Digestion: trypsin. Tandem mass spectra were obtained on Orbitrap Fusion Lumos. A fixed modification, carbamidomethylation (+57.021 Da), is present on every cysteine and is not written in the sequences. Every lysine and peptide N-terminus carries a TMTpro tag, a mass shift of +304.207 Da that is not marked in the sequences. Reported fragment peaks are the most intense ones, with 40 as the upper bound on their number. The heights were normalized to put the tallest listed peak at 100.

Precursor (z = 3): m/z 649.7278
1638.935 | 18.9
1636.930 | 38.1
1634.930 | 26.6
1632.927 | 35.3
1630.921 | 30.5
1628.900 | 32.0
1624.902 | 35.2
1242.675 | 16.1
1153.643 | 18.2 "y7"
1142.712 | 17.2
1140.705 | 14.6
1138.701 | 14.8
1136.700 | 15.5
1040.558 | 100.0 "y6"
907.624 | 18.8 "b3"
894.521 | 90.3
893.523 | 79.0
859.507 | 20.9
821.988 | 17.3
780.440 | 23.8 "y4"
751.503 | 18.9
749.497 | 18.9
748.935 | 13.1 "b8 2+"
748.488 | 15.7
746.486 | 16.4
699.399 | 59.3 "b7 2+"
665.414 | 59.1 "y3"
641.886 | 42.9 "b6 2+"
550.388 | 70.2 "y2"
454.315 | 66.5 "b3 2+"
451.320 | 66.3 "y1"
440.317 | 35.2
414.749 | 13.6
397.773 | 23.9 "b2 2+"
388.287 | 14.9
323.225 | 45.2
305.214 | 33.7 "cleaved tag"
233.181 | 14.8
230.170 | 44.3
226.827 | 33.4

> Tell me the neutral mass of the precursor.
In daltons, 1946.162, from (m/z − 1.00728) × 3.

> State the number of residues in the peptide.
It contains 9 residues.

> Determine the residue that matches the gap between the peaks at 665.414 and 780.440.
With a residue mass of 115.027, aspartate (D) matches the gap of 115.026.

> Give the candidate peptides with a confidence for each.
1. GKLPYDDVK [99%]

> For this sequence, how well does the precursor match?
Calculated m/z: 649.7292; error: -2.2 ppm.

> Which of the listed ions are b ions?
b2, b3, b6, b7 and b8.

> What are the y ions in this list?
y1, y2, y3, y4, y6 and y7.

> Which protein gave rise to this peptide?
Putative phosphoglycerol transferase (Bd1676, Q6MMF7), residues 196 to 204.